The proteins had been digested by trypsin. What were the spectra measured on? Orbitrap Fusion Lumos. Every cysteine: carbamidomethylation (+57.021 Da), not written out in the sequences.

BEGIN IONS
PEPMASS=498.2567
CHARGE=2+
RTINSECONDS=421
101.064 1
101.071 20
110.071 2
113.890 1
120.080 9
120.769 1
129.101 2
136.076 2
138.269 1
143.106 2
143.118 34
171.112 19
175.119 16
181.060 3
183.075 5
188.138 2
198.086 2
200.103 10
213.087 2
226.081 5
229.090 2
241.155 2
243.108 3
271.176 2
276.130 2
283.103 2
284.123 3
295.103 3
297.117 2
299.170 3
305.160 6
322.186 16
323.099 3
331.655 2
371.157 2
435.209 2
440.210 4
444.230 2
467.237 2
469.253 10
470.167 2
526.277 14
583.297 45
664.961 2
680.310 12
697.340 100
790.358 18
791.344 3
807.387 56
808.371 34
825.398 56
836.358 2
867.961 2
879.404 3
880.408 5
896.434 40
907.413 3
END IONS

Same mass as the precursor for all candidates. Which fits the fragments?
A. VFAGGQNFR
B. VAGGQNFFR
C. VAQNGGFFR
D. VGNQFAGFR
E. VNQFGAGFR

Which one? C, VAQNGGFFR.

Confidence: 99%
Ions assigned: 101.071 -> Q immonium, 120.080 -> F immonium, 143.118 -> a2, 171.112 -> b2, 175.119 -> y1, 200.103 -> int. AQ, 229.090 -> int. NGG, 243.108 -> int. QN, 271.176 -> a3, 299.170 -> b3, 305.160 -> y2-NH3, 322.186 -> y2, 440.210 -> y8-NH3^2, 469.253 -> y3, 526.277 -> y4, 583.297 -> y5, 680.310 -> y6-NH3, 697.340 -> y6, 808.371 -> y7-NH3, 825.398 -> y7, 879.404 -> y8-NH3, 896.434 -> y8